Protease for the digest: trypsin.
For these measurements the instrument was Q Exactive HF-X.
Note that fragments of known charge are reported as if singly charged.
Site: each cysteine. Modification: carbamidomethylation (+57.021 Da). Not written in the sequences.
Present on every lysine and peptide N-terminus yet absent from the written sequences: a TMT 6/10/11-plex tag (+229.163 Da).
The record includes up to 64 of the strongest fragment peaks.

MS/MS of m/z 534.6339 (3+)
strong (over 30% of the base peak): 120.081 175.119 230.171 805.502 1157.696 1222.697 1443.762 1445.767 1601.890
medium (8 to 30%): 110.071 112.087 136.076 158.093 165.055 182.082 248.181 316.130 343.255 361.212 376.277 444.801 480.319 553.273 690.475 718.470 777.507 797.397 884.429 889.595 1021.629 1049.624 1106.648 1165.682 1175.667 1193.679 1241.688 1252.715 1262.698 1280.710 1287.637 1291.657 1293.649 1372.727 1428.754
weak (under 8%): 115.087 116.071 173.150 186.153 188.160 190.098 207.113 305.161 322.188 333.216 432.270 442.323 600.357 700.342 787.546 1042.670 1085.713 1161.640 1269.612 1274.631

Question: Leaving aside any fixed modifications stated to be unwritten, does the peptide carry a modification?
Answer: No reportable modification.

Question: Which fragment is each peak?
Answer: 175.119 y1+; 322.188 y2+; 553.273 y5+; 700.342 y6+; 797.397 y7+; 884.429 y8+; 1241.688 y9+; 361.212 b1+; 718.470 b2+; 805.502 b3+; 1049.624 b5+; 1106.648 b6+; 1193.679 b7+; 1280.710 b8+; 158.093 y1-NH3+; 305.161 y2-NH3+; 1175.667 b7-H2O+; 1262.698 b8-H2O+; 333.216 a1+; 690.475 a2+; 777.507 a3+; 1021.629 a5+; 1165.682 a7+; 1252.715 a8+; 1601.890 parent+; 112.087 R-NH3 immonium; 120.081 F immonium; 230.171 intact tag

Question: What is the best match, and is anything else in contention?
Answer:
1. MKSPFGSSFR (99%)

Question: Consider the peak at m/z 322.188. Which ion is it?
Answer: The identity of the m/z 322.188 peak is y2+: the last 2 residues (FR), charge 1+.